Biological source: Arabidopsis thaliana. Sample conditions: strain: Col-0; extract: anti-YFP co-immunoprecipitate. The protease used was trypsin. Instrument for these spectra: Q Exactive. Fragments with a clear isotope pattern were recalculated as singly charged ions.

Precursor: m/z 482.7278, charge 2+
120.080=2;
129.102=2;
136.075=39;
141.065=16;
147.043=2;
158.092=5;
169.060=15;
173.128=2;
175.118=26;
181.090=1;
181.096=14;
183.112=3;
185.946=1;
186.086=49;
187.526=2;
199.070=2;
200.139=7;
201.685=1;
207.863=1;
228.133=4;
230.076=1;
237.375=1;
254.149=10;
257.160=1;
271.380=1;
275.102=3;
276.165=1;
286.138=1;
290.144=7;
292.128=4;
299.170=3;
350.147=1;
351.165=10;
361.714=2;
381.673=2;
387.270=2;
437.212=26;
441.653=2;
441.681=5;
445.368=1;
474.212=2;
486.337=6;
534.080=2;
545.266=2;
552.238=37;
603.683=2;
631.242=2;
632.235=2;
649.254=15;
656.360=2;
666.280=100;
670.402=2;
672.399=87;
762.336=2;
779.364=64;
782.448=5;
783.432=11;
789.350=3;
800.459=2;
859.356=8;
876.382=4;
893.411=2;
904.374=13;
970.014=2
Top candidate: ANLNDFDR, probability 99%
Formula: C40H61N13O15; Mass error: +0.0 ppm; Share of listed intensity explained: 57%; Backbone bonds with an ion: 7 of 7; Residues whose order the peaks leave open: none
Annotated peaks: 175.118 (y1), 290.144 (y2), 437.212 (y3), 552.238 (y4), 666.280 (y5), 779.364 (y6), 893.411 (y7), 186.086 (b2), 299.170 (b3), 649.254 (y5-NH3), 762.336 (y6-NH3), 381.673 (y6-NH3^2), 876.382 (y7-NH3), 169.060 (b2-NH3), 158.092 (a2), 474.212 (p-NH3^2), 200.139 (int(NL-CO)), 228.133 (int(NL)), 230.076 (int(ND)), 120.080 (immonium F)